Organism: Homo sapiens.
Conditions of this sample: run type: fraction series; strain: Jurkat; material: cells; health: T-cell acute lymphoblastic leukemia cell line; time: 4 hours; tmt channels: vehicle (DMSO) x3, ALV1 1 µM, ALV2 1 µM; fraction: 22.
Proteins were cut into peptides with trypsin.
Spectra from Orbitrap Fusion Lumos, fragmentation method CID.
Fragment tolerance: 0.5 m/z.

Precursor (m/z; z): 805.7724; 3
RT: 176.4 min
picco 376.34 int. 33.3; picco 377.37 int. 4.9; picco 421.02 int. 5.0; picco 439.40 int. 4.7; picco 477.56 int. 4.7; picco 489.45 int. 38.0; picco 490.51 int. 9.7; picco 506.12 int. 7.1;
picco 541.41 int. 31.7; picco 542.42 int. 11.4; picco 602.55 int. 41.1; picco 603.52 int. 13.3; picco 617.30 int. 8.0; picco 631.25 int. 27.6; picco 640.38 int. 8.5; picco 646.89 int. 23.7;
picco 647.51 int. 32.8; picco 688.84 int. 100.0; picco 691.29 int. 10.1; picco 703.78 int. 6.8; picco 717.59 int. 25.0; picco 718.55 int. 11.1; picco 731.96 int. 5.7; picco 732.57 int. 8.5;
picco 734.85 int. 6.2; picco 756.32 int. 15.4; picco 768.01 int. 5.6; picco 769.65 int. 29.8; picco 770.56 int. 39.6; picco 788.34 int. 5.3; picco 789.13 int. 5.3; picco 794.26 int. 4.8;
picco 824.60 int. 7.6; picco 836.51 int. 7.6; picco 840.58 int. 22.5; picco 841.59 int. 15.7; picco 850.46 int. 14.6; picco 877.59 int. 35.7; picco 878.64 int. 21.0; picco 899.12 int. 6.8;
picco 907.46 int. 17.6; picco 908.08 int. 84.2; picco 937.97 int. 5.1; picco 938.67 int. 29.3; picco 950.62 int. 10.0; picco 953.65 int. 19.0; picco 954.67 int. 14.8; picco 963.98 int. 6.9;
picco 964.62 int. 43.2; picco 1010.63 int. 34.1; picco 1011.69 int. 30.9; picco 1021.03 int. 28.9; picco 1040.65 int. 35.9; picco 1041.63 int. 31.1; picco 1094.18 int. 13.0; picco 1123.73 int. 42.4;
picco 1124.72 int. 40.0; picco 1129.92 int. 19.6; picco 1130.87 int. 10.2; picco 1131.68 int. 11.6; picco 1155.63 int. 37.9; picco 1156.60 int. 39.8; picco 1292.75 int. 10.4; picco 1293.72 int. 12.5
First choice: [TMT6plex]-PVDVEALGLHDYC[Carbamidomethyl]DIIK[TMT6plex]
ID confidence: 0.99
Modified residues: a TMT 6/10/11-plex tag on the N-terminus, carbamidomethylation on C13 and a TMT 6/10/11-plex tag on K17 | Molecular formula: C103[13C]8H177N23[15N]2O32S | Calculated mass: 2414.2921 Da | Mass error: +1.3 ppm | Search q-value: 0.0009 | Precursor neutral mass: 2414.295 Da
Matched peaks:
| m/z | ion |
|---|---|
| 688.84 | b11^2+ |
| 1123.73 | b9 |
| 602.55 | y3 |
| 489.45 | y2 |
| 1155.63 | y7 |
| 1040.65 | y6 |
| 877.59 | y5 |
| 1010.63 | b8 |
| 376.34 | y1 |
| 541.41 | b3 |
| 631.25 | b10^2+ |
| 717.59 | y4 |
| 646.89 | y8^2+ |
| 840.58 | b6 |
| 878.64 | y5 13C |
| 953.65 | b7 |
| 907.46 | b14^2+ |
| 841.59 | b6 13C |
| 954.67 | b7 13C |
| 603.52 | y3 13C |
| 542.42 | b3 13C |
| 718.55 | y4 13C |
| 1292.75 | y8 |
| 490.51 | y2 13C |
| 640.38 | b4 |
| 506.12 | b8^2+ |
| 963.98 | b15^2+ |
| 703.78 | y9^2+ |
| 731.96 | y10^2+ |
| 937.97 | y14^2+ |
| 377.37 | y1 13C |
| 439.40 | y5^2+ |